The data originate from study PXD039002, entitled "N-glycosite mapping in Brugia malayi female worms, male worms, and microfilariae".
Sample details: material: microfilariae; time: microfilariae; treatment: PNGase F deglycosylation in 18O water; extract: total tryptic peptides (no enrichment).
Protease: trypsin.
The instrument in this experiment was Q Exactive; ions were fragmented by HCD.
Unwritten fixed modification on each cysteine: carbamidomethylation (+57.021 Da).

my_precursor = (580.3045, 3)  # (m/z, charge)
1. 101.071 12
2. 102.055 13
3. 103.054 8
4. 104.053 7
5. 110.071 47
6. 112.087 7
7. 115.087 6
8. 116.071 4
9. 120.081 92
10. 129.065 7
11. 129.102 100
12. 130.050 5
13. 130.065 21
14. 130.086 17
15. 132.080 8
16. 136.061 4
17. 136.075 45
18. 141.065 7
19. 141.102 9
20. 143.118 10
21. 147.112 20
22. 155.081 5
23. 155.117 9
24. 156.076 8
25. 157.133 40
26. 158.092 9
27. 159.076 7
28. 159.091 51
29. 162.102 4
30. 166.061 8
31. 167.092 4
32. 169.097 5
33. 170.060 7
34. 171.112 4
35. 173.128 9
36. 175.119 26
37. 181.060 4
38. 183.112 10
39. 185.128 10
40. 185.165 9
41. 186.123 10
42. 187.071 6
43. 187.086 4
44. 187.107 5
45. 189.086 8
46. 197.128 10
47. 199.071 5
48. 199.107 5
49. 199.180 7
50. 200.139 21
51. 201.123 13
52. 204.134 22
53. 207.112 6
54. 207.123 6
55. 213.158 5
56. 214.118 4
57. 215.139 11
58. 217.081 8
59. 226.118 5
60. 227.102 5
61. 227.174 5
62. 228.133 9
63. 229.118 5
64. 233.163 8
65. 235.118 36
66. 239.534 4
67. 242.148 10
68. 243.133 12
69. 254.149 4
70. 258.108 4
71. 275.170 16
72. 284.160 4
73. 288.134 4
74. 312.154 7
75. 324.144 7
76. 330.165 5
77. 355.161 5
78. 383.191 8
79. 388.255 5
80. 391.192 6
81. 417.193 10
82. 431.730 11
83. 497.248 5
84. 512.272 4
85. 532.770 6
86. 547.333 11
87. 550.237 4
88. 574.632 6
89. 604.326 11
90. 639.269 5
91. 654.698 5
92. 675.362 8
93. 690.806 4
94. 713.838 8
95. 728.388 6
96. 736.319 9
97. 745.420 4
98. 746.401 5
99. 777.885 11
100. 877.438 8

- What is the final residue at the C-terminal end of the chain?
  Lysine, K.

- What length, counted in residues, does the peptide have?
  16 residues in total.

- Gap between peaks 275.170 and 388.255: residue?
  The gap equals 113.085 and corresponds to leucine or isoleucine (L/I), which has a residue mass of 113.084.

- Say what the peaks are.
  * 102.055 = immonium E
* 104.053 = immonium M
* 110.071 = immonium H
* 129.102 = y1-H2O
* 130.086 = y1-NH3
* 147.112 = y1
* 157.133 = a2
* 159.091 = immonium W
* 185.128 = b2
* 186.123 = y2-H2O
* 187.107 = y2-NH3
* 197.128 = b4-NH3 2+
* 204.134 = y2
* 242.148 = internal-LAG
* 275.170 = y3
* 312.154 = internal-SEL-H2O
* 330.165 = internal-SEL
* 388.255 = y4
* 431.730 = b7 2+
* 497.248 = b8 2+
* 532.770 = b9 2+
* 547.333 = b5
* 550.237 = internal-PHWE
* 574.632 = prec-NH3 3+
* 604.326 = y6
* 675.362 = y7
* 713.838 = y13 2+
* 728.388 = y8-H2O
* 746.401 = y8
* 777.885 = y14 2+
* 877.438 = y9

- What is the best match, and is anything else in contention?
  ALKPHWEMAASELAGK
Confidence: 99%

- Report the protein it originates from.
  Protein disulfide-isomerase A6 homolog (bma-pdi-6, A0A0H5S7C9), residues 189 to 204.

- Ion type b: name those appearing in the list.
  b2, b5, b7, b8 and b9.

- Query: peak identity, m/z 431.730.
  The annotation at m/z 431.730 is b7 2+, which stands for the first 7 residues (ALKPHWE), charge 2+.